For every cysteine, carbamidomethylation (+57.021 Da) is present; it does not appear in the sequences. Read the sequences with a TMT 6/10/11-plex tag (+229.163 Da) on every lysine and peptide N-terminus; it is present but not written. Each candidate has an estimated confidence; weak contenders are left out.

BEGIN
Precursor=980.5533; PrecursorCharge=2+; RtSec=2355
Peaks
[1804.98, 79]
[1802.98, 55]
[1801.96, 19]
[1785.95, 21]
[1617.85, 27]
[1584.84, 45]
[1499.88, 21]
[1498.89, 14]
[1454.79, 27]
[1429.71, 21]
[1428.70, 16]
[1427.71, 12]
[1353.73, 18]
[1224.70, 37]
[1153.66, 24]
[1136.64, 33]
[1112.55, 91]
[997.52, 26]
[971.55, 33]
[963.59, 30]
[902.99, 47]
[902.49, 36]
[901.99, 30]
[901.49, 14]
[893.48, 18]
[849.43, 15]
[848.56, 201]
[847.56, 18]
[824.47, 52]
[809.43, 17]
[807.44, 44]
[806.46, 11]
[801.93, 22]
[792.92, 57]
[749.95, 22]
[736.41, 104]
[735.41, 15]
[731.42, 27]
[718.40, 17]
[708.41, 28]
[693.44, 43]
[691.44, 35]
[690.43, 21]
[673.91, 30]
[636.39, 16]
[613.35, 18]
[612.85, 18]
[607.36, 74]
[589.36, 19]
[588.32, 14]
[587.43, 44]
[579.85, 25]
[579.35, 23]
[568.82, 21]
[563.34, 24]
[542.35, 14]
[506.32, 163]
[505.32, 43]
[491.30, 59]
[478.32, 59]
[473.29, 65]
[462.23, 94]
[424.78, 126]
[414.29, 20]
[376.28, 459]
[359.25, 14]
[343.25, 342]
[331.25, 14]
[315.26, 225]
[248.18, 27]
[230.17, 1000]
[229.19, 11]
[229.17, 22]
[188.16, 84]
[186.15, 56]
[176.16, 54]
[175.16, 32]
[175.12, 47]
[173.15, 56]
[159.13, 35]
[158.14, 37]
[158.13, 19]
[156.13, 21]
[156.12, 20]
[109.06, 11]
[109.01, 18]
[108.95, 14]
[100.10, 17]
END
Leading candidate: LYTEAW[Trp->Kynurenin]DKDK (90%)
Modified residues: oxidation to kynurenine on W6
Elemental formula: C81[13C]12H145N16[15N]3O26
Calculated monoisotopic mass: 1959.0922 Da
Observed mass: 1959.092 Da
Order not fixed by the main ion series: none
Marked peaks: whole tag (230.17), a1+ (315.26), b1+ (343.25), y1-NH3+ (359.25), y1+ (376.28), y2-H2O+ (473.29), a2+ (478.32), y2+ (491.30), b2+ (506.32), y5-NH3++ (568.82), int. DKD (588.32), b3-H2O+ (589.36), b3+ (607.36), y6++ (612.85), y6++ iso1 (613.35), a4+ (708.41), b4-H2O+ (718.40), b8++ (735.41), b4+ (736.41), b9++ (792.92), b5+ (807.44), y9++ (809.43), y3+ (848.56), y4+ (963.59), prec-H2O++ (971.55), b6+ (997.52), b7+ (1112.55), y5-NH3+ (1136.64), y5+ (1153.66), y6+ (1224.70), y7+ (1353.73), y8+ (1454.79), b9+ (1584.84), y9+ (1617.85)

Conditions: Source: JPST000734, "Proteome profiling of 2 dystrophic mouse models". Species: Mus musculus. Protease for the digest: trypsin. Mass spectrometer Q Exactive, fragmentation HCD.